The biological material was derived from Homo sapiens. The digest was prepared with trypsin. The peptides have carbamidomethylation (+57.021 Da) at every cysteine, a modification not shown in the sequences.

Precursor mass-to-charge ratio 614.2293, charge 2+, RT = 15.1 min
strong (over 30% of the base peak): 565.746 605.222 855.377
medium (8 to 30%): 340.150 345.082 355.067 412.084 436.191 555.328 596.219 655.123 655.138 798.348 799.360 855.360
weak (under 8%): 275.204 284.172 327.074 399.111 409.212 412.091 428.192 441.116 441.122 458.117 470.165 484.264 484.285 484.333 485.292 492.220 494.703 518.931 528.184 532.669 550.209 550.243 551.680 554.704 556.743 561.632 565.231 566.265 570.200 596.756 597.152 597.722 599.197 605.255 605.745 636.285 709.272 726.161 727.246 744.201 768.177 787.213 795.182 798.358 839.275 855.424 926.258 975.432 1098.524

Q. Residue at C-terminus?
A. That is lysine (K).

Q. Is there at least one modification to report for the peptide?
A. Yes. Modification(s): phosphorylation on Y2 and phosphorylation on Y4.

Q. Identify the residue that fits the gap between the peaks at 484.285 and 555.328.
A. The observed gap, 71.043, agrees with the residue mass of alanine (A), 71.037.

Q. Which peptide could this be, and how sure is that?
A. EY[Phospho]GY[Phospho]ASLHK (very high, 99%)

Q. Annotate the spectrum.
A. y2 (284.172) | a2 (345.082) | b2-18 (355.067) | b3-18 (412.091) | y7(2+) (428.192) | y4 (484.285) | y5 (555.328) | precursor-18(2+) (605.222) | b4-18 (655.123) | b5-18 (726.161) | y6 (798.358) | y7 (855.377)